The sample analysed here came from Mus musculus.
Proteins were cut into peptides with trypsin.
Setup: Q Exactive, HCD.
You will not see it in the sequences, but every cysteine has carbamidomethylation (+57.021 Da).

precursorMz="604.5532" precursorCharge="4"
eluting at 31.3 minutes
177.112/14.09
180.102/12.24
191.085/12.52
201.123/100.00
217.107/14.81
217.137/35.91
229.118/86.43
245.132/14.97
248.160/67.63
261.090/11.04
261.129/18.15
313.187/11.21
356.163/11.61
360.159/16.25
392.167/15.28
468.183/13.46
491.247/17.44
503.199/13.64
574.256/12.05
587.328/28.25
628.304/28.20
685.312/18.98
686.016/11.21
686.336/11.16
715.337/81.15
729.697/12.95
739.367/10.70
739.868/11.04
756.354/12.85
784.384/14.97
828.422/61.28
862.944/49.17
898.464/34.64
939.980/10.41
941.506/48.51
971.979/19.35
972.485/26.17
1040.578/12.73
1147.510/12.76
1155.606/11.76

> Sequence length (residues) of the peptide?
The peptide is 21 residues long.

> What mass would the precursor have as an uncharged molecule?
From (m/z − 1.00728) × 4 we get 2414.184 Da.

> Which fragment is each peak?
y2+ +TK	248.160
y4+ +QD	491.247
y5+ +H	628.304
y6+ +S	715.337
y7+ +L	828.422
y8+ +L	941.506
y9+ +V	1040.578
y10+ +D	1155.606
y15++	862.944
y16++ +A	898.464
y17++ +M(+15.99)	971.979
y18+++ +L	686.016
y19+++ +M	729.697
b2+ +VE	229.118
b3+ +M	360.159
y17-CH4SO++	939.980
a2+	201.123
internal ML-CO	217.137
internal ML	245.132
internal EM	261.090
internal LM(+15.99)	261.129
internal PSK	313.187
internal MLM(+15.99)	392.167
internal SHQD	468.183
internal PSKEQD	685.312
y17++ isotope	972.485

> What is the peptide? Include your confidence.
VEMLM(+15.99)APSKEQDVLLSHQDTK
Match confidence: 0.98

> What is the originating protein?
Kinectin (Ktn1, Q61595), residues 183 to 203.

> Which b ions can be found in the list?
b2 and b3.

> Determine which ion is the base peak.
m/z 201.123 = a2+; the first 2 residues (VE), charge 1+, minus CO.